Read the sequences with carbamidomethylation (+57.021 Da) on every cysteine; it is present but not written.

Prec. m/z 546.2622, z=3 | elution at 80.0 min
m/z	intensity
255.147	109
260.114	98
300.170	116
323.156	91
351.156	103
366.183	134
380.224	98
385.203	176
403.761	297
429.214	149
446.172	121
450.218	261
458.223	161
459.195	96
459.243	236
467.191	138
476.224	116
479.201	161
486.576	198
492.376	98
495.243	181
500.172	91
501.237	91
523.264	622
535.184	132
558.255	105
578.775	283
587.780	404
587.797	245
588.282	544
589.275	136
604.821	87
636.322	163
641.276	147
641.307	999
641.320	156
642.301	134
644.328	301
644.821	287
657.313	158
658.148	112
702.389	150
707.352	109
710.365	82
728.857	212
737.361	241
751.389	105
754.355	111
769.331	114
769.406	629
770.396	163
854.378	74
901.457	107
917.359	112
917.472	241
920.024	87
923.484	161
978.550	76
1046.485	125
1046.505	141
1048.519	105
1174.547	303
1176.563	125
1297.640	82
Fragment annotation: 641.307 -> y5 | 769.406 -> y6 | 385.203 -> y6 2+ | 523.264 -> y8 2+ | 1174.547 -> y9 | 587.780 -> y9 2+ | 644.328 -> y10 2+ | 737.361 -> y11 2+ | 476.224 -> y4-H2O | 751.389 -> y6-H2O | 450.218 -> y7-NH3 2+ | 578.775 -> y9-H2O 2+ | 728.857 -> y11-NH3 2+ | 429.214 -> internal WLE | 467.191 -> internal FDGF | 558.255 -> internal WLEE | 588.282 -> y9 2+ isotope
Assignment: YWLEEFKFDGFR
Confidence: 99%
Not ruled out: -
Formula: C81H105N17O20; Theoretical neutral mass: 1635.7722 Da; Mass error: -4.5 ppm; Share of listed intensity explained: 47%; Bonds covered: 6 of 11; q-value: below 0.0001; Observed mass: 1635.765 Da

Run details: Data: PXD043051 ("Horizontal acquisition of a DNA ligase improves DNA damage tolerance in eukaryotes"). In terms of species, the sample is from Adineta vaga. Recorded for this sample: material: whole animal soluble protein extract. Digestion protease: trypsin. Analysis was carried out on timsTOF Pro.